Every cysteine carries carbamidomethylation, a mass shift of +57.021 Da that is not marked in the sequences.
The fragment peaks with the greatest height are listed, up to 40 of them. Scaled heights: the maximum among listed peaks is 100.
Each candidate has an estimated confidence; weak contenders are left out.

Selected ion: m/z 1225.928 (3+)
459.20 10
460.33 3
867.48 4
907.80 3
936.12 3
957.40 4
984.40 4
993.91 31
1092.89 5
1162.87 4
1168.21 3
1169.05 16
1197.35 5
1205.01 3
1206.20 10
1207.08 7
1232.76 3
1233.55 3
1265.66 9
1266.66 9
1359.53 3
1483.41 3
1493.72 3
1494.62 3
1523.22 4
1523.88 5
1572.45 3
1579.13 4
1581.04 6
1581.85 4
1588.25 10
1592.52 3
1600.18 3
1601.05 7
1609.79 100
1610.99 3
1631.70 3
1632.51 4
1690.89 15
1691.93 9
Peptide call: none found
Precursor neutral mass: 3674.762 Da

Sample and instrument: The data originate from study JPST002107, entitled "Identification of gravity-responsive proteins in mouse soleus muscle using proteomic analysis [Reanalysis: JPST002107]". The sample comes from Mus musculus. Sample conditions: strain: C57BL/6J; material: soleus muscle; treatment: hypergravity. Protease for the digest: trypsin. Acquisition instrument: LTQ Orbitrap Elite. Low-resolution MS/MS; allow 0.5 m/z on fragment masses.